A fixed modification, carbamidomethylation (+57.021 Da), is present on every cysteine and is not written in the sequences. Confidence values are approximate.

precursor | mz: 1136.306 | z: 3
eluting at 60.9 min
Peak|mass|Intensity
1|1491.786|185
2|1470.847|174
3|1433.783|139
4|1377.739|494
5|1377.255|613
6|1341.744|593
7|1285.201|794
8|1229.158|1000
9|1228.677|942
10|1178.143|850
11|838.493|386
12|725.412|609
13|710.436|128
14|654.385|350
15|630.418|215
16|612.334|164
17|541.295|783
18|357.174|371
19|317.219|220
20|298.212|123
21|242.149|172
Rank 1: AILQDIAILTGGQVISEDVGLKLENADLSLLGK (90%)
Modified residues: none
Intensity explained: 79%
Cleavages seen: 10 of 32
Organism: Amycolatopsis mediterranei
Order not fixed by the main ion series: A1-L3, Q4-D5, G11-V19, G20-D27, L28-L30, L31-K33
Assigned peaks: [(317.22, "y3"), (630.42, "y6"), (1470.85, "y14"), (1178.14, "y23 2+"), (1228.68, "y24 2+"), (1285.20, "y25 2+"), (1341.74, "y26 2+"), (1377.26, "y27 2+"), (1433.78, "y28 2+"), (298.21, "b3"), (541.30, "b5"), (654.39, "b6"), (725.41, "b7"), (838.49, "b8"), (242.15, "internal LQ"), (357.17, "internal LQD")]

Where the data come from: Sample organism: Amycolatopsis mediterranei S699. The sample: material: cells. Proteolytic enzyme: trypsin. The data come from Q Exactive.